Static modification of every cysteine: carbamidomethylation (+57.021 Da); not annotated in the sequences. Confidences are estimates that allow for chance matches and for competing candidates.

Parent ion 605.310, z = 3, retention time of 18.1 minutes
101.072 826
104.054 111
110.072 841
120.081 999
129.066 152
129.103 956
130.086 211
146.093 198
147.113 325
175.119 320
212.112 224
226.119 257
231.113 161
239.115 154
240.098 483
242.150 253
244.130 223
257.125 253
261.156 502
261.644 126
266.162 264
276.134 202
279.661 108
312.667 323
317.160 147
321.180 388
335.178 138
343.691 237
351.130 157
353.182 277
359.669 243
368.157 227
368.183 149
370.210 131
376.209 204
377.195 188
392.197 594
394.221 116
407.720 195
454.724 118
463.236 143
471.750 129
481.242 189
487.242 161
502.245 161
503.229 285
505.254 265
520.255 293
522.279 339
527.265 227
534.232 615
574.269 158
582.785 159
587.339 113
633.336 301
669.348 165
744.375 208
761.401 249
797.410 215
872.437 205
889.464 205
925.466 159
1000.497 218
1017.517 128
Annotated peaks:
- 101.072: Q immonium
- 104.054: M immonium
- 110.072: H immonium
- 120.081: F immonium
- 129.103: y1-H2O+
- 130.086: y1-NH3+
- 147.113: y1+
- 242.150: int QL
- 244.130: y2-NH3+
- 257.125: int QQ
- 261.156: y2+
- 261.644: b4++
- 266.162: b2+
- 276.134: int QF
- 335.178: b5++
- 370.210: int QQL
- 376.209: b3-H2O+
- 377.195: b3-NH3+
- 392.197: y3+
- 394.221: b3+
- 454.724: b7-NH3++
- 463.236: b7++
- 502.245: y4-H2O+
- 503.229: y4-NH3+
- 505.254: b4-NH3+
- 520.255: y4+
- 522.279: b4+
- 527.265: b8++
- 582.785: b9-NH3++
- 633.336: y5+
- 669.348: b5+
- 744.375: y6-NH3+
- 761.401: y6+
- 797.410: b6+
- 872.437: y7-NH3+
- 889.464: y7+
- 925.466: b7+
- 1000.497: y8-NH3+
- 1017.517: y8+
Shortlist: {"HKQQFQQQQLQMNK": "high"}
Chemical formula: C77H124N26O23S; Calculated monoisotopic mass: 1812.9053 Da; Explained intensity: 67%; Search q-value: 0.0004; Protein match: Histone deacetylase 4 (HDAC4, P56524); Protein's organism: Homo sapiens

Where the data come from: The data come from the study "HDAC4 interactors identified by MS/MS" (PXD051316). The sample analysed here came from Homo sapiens. Sample details: strain: SK-LMS-1; material: cell lysate; genotype: HDAC4-GFP expression; treatment: HDAC4-GFP pull-down (GFP-Trap beads); extract: immunoprecipitate, in-gel trypsin digest; method: nano LC-MS/MS, Top20 data-dependent acquisition. The proteins had been digested by trypsin. Ions fragmented via HCD.